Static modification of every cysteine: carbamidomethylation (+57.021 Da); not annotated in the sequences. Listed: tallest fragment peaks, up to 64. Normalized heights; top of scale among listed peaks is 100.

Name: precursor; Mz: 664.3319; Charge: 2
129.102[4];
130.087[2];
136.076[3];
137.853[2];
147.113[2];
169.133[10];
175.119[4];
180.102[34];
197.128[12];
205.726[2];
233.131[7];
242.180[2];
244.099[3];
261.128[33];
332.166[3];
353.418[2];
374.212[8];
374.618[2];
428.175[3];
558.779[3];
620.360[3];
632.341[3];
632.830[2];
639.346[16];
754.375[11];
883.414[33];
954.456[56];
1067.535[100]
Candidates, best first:
* IM[+15.9949]LAEDYTVTR, probability 99%
Monoisotopic mass: 1326.6490 Da; Matched intensity: 78%; Backbone bonds with an ion: 6 of 10; Measured neutral mass: 1326.649 Da
Fragment annotation: 1067.54 y(9)+; 954.46 y(8)+; 261.13 b(2)+; 883.41 y(7)+; 639.35 y(5)+; 197.13 b(2)-CH4SO+; 754.38 y(6)+; 374.21 b(3)+; 233.13 a(2)+; 175.12 y(1)+; 136.08 immonium Y; 332.17 int(M[+15.9949]LA)

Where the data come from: The study covers Spodoptera frugiperda and Trichoplusia ni. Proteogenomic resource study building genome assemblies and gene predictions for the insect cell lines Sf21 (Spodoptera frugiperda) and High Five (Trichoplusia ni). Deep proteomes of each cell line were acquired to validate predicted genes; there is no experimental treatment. Sample conditions: strain: High Five; material: cells; extract: tryptic peptides, high pH reversed-phase prefractionated; method: MaxQuant Andromeda peak list, HCD FTMS. Digestion was done with trypsin. Fragment m/z values are singly charged equivalents where a charge could be assigned, and as recorded otherwise.